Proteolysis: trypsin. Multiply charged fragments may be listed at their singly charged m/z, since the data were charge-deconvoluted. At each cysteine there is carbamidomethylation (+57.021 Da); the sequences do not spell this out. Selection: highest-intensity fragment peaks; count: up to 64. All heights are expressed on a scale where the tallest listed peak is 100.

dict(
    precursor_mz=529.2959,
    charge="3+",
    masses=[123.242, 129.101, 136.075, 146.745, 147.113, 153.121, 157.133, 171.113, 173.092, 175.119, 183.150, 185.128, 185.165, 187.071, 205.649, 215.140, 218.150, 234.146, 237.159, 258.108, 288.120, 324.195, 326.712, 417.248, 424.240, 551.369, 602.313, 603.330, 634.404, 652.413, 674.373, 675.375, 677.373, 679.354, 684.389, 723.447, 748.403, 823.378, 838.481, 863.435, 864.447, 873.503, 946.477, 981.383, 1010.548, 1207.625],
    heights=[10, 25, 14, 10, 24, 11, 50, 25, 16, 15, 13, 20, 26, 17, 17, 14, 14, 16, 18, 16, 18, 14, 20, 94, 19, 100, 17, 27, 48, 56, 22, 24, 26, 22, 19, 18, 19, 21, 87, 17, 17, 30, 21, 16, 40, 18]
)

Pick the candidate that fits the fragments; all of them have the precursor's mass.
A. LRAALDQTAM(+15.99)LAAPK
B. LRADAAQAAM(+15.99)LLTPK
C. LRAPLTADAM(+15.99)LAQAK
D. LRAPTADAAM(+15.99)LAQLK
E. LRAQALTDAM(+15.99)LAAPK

(C)
Matching b and y ions: 1 for A, 1 for B, 11 for C, 1 for D and 1 for E.

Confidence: high
Marked peaks:
147.11: y1
218.15: y2
417.25: y4
677.37: y6
748.40: y7
863.44: y8
551.37: b5
652.41: b6
326.71: b6^2
723.45: b7
838.48: b8
129.10: y1-H2O
634.40: b6-H2O
157.13: LA-CO internal
173.09: TA internal
185.13: LA internal
187.07: AD internal
215.14: LT internal
258.11: ADA internal
288.12: TAD internal